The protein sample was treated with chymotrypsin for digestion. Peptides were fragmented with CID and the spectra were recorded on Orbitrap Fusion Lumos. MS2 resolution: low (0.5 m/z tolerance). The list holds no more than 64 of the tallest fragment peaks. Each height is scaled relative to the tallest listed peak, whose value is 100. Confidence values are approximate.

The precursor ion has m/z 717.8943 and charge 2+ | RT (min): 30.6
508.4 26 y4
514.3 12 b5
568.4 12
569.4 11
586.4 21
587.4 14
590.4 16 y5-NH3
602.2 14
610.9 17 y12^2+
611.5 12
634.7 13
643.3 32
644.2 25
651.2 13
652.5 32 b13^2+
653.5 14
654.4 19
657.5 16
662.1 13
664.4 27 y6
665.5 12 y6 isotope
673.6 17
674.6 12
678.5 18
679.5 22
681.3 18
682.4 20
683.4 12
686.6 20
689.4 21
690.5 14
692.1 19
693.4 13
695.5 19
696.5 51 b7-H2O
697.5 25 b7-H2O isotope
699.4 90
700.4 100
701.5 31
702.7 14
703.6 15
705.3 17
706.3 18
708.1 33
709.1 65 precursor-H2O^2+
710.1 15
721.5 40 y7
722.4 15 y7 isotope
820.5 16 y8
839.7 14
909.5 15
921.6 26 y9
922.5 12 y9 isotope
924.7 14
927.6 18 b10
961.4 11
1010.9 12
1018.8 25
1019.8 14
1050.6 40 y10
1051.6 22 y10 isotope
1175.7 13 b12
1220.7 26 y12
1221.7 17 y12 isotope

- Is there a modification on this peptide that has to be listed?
  Yes: oxidation on M11.

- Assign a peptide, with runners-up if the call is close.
  TLGIETVGGVM[Oxidation]TKL
Confidence: 99%
Competing matches: none close

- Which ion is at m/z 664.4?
  The ion observed at m/z 664.4 is y6. It represents the last 6 residues (GVMTKL), charge 1+.

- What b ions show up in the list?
  b5, b10, b12 and b13.

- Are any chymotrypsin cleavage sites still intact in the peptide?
  1 missed, following L2.